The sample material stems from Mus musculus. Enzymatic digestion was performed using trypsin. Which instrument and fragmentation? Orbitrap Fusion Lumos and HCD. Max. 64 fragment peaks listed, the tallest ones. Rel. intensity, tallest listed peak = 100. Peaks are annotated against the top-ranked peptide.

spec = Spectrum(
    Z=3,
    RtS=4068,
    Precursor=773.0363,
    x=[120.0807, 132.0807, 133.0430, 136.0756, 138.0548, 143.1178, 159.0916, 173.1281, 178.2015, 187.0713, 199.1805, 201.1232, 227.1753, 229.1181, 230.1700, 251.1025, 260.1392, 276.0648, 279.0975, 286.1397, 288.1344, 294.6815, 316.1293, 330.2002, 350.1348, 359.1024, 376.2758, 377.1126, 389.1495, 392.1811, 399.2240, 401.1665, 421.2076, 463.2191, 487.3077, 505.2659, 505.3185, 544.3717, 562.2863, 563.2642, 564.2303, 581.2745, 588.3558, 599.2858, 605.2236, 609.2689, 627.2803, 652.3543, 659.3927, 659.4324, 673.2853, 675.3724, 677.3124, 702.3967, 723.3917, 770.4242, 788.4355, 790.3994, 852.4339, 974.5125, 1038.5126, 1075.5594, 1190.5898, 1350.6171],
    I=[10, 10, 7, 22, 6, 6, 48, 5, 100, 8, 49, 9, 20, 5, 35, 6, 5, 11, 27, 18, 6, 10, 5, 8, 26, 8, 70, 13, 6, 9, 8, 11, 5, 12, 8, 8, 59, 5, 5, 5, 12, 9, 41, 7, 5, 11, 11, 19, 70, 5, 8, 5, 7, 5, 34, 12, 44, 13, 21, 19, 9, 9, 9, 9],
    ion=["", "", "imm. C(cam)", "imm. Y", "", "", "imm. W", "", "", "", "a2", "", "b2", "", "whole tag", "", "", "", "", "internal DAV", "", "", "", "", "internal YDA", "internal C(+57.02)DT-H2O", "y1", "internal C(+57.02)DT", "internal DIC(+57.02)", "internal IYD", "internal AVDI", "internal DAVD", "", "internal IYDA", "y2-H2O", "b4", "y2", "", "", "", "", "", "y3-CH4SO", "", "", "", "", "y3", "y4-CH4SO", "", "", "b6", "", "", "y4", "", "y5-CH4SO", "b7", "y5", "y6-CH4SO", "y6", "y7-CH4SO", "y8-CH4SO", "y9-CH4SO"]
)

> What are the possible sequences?
#1 LIYDAVDIC(+57.02)DTWEAM(+15.99)EK(+229.16): 99%

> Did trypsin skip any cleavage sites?
Missed cleavages: none.

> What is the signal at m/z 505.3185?
The peak at m/z 505.3185 comes from y2, that is, the last 2 residues (EK), charge 1+.

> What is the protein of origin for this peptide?
Estradiol 17 beta-dehydrogenase 5 (Akr1c6, P70694), residues 137 to 153.